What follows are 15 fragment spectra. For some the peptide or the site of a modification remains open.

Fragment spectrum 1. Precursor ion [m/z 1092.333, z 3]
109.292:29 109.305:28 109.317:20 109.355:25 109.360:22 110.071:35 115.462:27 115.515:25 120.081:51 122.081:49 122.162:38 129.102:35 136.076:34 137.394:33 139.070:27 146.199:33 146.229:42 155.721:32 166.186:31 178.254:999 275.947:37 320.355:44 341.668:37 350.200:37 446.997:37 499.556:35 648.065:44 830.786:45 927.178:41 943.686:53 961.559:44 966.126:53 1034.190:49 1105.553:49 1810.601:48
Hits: not identified

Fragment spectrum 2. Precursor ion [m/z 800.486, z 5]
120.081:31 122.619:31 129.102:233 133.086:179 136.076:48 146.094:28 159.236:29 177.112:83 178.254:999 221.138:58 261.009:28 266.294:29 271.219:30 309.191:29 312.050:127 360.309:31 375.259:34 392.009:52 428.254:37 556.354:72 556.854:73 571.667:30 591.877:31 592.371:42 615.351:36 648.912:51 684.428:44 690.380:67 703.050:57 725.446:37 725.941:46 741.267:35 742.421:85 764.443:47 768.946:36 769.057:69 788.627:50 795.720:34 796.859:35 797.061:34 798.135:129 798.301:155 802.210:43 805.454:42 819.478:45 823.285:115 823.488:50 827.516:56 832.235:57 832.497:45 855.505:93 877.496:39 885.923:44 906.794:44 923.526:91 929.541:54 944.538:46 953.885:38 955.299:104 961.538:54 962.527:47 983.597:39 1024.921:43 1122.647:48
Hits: no reliable match

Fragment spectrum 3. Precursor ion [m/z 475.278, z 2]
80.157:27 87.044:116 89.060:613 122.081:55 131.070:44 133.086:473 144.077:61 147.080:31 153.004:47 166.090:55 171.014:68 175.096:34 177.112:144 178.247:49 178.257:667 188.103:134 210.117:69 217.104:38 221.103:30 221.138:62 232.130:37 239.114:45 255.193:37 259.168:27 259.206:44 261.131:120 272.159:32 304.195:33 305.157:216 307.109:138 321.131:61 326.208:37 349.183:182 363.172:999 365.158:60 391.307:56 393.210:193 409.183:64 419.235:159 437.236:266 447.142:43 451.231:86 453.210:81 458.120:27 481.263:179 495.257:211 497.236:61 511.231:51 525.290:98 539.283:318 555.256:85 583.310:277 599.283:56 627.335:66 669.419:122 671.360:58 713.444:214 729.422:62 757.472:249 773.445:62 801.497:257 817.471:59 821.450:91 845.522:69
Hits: unidentified

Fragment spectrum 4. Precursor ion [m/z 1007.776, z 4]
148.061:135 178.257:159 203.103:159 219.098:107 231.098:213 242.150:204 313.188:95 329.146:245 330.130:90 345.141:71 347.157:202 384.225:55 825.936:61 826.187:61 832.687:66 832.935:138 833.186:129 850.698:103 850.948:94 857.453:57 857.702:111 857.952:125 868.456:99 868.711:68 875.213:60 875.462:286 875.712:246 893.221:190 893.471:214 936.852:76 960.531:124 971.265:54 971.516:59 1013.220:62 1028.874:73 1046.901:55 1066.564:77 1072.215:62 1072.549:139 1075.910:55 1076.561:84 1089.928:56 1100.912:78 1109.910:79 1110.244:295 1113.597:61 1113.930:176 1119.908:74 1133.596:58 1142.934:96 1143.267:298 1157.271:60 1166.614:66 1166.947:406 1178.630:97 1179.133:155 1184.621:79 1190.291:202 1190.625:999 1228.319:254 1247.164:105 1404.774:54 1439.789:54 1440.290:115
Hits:
- TENSTSAPAAKPKRAKASKKSTDHPKYSDMIVAAIQAE: 0.90
Modified residues: none; Matched intensity: 37%; Protein's organism: Homo sapiens
Peak labels: y1 (148.061); y2 (219.098); y3 (347.157); b2 (231.098); b3 (345.141); b23++ (1178.630); b24++ (1247.164); b30+++ (1072.215); b31+++ (1109.910); b32+++ (1142.934); b33+++ (1166.614); b34+++ (1190.291); y3-H2O (329.146); y3-NH3 (330.130); a2 (203.103); VAA internal (242.150); AIQ internal (313.188); AAIQ internal (384.225); b30+++ 13C (1072.549); b31+++ 13C (1110.244); b32+++ 13C (1143.267); b23++ 13C (1179.133)

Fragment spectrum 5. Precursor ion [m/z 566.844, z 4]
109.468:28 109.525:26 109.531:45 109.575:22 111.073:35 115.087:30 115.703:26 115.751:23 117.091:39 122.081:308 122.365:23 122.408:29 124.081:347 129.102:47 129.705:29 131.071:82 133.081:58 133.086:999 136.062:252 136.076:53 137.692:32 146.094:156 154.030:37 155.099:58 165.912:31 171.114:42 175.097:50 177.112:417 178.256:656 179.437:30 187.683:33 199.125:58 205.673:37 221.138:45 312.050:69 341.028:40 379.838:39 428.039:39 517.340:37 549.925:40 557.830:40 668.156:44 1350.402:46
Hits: unknown

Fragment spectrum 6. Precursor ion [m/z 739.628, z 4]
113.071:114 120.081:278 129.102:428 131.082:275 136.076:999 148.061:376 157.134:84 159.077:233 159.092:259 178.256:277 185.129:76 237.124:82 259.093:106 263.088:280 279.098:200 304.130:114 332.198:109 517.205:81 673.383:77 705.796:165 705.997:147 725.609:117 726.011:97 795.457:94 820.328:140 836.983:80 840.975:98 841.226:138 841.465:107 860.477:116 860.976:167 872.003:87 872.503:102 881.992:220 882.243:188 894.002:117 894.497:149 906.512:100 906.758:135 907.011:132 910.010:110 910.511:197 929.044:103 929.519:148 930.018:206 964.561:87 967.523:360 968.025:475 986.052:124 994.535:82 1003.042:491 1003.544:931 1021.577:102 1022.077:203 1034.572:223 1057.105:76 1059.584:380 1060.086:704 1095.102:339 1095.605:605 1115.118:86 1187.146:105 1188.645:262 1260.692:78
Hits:
- GTYDGSWALADVMSQLKKKRAATTLDE: 0.90
Modified residues: none; Matched intensity: 56%; Protein's organism: Homo sapiens
Peak labels: y1 (148.061); y2 (263.088); y15++ (860.477); y16++ (910.010); y17++ (967.523); y18++ (1003.042); y19++ (1059.584); y20++ (1095.102); b2 (159.077); y18-NH3++ (994.535); b3-H2O (304.130); b8-H2O (820.328); a2 (131.082); imm(Y) (136.076); imm(W) (159.092); y15++ 13C (860.976); y16++ 13C (910.511); y17++ 13C (968.025); y18++ 13C (1003.544); y19++ 13C (1060.086); y20++ 13C (1095.605)

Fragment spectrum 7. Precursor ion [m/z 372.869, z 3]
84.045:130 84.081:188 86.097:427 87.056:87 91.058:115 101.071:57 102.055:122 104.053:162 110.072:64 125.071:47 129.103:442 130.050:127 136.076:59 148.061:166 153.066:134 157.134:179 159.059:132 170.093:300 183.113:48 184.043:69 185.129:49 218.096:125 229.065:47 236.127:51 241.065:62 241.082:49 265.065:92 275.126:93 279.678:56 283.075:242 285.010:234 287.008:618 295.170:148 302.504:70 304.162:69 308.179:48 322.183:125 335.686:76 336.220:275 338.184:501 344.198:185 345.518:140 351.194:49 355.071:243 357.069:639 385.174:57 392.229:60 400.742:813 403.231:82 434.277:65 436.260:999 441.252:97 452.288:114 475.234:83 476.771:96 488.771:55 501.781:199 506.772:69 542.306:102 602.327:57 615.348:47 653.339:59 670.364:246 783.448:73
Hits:
- NMALQRVRE: 0.90
Modified residues: none; Matched intensity: 41%
Peak labels: y1 (148.061); y2 (304.162); y3 (403.231); y5++ (344.198); y6++ (400.742); y7++ (436.260); y8++ (501.781); y1-H2O (130.050); y4-NH3 (542.306); y5-NH3 (670.364); y5-NH3++ (335.686); y6-NH3 (783.448); y6-NH3++ (392.229); b2-NH3 (229.065); a1 (87.056); a2 (218.096); imm(E-H2O) (84.045); imm(L/I) (86.097); imm(Q) (101.071); imm(E) (102.055); imm(M) (104.053)

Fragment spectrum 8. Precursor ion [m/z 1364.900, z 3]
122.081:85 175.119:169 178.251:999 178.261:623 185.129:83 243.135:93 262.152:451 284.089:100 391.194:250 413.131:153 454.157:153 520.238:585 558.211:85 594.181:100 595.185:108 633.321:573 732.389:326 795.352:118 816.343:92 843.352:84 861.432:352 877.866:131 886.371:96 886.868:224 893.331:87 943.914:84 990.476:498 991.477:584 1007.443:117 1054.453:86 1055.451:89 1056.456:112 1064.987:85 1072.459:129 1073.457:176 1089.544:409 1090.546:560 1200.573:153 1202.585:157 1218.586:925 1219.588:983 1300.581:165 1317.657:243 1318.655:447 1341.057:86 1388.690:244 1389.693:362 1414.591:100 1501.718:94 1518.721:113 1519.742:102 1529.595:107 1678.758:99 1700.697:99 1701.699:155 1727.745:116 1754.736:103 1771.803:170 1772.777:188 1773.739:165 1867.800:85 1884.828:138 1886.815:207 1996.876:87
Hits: unassigned

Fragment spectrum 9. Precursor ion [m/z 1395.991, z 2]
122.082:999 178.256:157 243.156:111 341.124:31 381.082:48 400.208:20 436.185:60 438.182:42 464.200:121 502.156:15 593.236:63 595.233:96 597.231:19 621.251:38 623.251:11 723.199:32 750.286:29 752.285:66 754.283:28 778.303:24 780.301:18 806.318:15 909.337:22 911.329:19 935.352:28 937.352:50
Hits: unidentified

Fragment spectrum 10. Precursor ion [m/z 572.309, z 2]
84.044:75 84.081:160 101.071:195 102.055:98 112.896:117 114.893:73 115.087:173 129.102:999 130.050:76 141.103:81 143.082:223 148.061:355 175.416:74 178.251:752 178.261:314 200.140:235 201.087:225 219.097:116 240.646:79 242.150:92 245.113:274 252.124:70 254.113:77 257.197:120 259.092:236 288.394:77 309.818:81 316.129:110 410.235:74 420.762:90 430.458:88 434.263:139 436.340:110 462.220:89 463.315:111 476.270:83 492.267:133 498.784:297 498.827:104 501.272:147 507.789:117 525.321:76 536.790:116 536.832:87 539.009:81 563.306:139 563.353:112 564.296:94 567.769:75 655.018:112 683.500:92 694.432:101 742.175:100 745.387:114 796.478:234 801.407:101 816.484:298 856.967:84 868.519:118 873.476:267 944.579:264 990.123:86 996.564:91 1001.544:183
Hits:
- AAQKRLQAEE: 0.98
Modified residues: none; Matched intensity: 35%; Protein's organism: Homo sapiens
Peak labels: y1 (148.061); y6 (745.387); y7 (873.476); y8 (1001.544); y8++ (501.272); y9++ (536.790); b2 (143.082); b7 (796.478); b8++ (434.263); b9 (996.564); b9++ (498.784); y1-H2O (130.050); y2-H2O (259.092); y8-H2O++ (492.267); b3-NH3 (254.113); a2 (115.087); prec-H2O++ (563.306); imm(E-H2O) (84.044); imm(K-NH3) (84.081); imm(Q) (101.071); imm(E) (102.055)

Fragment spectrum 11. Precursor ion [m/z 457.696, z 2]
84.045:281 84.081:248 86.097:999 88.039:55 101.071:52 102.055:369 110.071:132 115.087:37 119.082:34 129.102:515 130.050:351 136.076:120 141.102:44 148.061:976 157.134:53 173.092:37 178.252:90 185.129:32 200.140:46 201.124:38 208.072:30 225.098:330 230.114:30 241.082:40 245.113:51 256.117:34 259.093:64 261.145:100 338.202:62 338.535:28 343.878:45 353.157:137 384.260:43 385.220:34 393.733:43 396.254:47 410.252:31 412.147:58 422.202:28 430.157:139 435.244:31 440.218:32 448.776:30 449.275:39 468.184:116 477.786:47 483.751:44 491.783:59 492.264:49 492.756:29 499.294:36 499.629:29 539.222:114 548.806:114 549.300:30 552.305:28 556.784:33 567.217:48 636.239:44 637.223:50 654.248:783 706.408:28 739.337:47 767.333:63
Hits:
- SHQDADIE: 0.95
Modified residues: none; Matched intensity: 66%; Protein's organism: Homo sapiens
Peak labels: y1 (148.061); y2 (261.145); b2 (225.098); b3 (353.157); b4 (468.184); b5 (539.222); b6 (654.248); b7 (767.333); y1-H2O (130.050); b6-H2O (636.239); b6-NH3 (637.223); a7 (739.337); QDAD internal (430.157); imm(E-H2O) (84.045); imm(L/I) (86.097); imm(D) (88.039); imm(Q) (101.071); imm(E) (102.055); imm(H) (110.071)

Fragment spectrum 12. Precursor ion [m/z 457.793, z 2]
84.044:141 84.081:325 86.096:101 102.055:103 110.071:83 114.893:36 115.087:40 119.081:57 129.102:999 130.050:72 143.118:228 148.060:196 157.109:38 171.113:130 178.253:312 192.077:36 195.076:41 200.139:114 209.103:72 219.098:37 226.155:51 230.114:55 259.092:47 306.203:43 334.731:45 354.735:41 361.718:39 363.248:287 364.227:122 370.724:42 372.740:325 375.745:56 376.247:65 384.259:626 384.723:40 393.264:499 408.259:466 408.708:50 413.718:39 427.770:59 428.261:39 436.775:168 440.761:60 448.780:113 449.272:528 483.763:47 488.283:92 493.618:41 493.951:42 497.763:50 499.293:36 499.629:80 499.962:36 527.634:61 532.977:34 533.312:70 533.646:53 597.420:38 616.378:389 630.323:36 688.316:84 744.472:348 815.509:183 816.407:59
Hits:
- VAKKRLAE: 0.95
Modified residues: none; Matched intensity: 38%; Protein's organism: Homo sapiens
Peak labels: y1 (148.060); y2 (219.098); y4 (488.283); y5 (616.378); y6 (744.472); y6++ (372.740); y7 (815.509); y7++ (408.259); b2 (171.113); y1-H2O (130.050); y6-NH3++ (364.227); a2 (143.118); AK internal (200.139); imm(E-H2O) (84.044); imm(K-NH3) (84.081); imm(L/I) (86.096); imm(E) (102.055)

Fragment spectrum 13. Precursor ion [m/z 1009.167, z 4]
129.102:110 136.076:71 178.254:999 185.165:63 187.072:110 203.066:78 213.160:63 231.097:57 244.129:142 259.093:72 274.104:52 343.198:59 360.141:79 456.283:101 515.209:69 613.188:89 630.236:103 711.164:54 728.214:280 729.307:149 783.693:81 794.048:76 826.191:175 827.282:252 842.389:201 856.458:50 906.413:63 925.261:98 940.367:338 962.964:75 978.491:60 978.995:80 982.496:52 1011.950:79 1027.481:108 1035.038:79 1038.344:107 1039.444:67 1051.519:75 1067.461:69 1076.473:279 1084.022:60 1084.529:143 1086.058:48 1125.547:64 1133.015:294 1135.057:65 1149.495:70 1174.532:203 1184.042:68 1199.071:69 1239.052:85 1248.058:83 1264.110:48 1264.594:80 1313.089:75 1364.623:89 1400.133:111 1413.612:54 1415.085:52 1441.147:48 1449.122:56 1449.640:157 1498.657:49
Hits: none found

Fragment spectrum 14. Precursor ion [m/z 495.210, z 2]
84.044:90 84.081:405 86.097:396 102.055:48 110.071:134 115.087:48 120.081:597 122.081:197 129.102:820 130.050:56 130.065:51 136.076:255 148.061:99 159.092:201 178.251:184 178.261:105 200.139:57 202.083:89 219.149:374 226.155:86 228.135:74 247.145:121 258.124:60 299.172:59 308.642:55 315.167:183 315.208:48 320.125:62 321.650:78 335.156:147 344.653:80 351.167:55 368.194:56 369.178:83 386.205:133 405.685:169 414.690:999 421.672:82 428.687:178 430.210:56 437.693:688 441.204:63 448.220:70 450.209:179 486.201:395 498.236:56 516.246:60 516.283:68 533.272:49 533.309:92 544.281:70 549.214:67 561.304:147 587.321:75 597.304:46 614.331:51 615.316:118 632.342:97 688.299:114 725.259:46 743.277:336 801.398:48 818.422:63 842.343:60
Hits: no reliable match

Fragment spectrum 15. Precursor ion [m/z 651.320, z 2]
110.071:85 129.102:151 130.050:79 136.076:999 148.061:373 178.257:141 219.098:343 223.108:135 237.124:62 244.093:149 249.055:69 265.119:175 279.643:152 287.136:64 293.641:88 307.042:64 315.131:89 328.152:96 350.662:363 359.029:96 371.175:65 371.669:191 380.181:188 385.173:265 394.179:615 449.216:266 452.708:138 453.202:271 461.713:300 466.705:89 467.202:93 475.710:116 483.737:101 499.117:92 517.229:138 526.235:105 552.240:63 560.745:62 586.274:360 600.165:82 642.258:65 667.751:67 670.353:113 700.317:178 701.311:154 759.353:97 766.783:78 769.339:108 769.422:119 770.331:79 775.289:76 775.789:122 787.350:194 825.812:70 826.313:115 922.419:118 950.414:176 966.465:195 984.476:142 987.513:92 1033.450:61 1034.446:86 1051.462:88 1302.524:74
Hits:
- ADGAPKSVNGSVAE: 0.90
Modified residues: none; Matched intensity: 16%; Protein's organism: Homo sapiens
Peak labels: y1 (148.061); y2 (219.098); y10 (987.513); b3 (244.093); b4 (315.131); b11 (984.476); y1-H2O (130.050); b11-H2O (966.465); b11-H2O++ (483.737); a4 (287.136)

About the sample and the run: organism=Homo sapiens. HA/SBP-tagged ACAD10 affinity-purified from HepG2 lysate with anti-HA or streptavidin beads; S-Trap digestion with trypsin/LysC; nano-LC reversed-phase C18 gradient; Orbitrap Fusion Lumos DDA with HCD, Orbitrap MS1/MS2; Proteome Discoverer Sequest search. Recorded for this sample: material: cell lysate affinity pull-down; extract: anti-HA pull-down. Peptides were fragmented with HCD and the spectra were recorded on Orbitrap Fusion Lumos.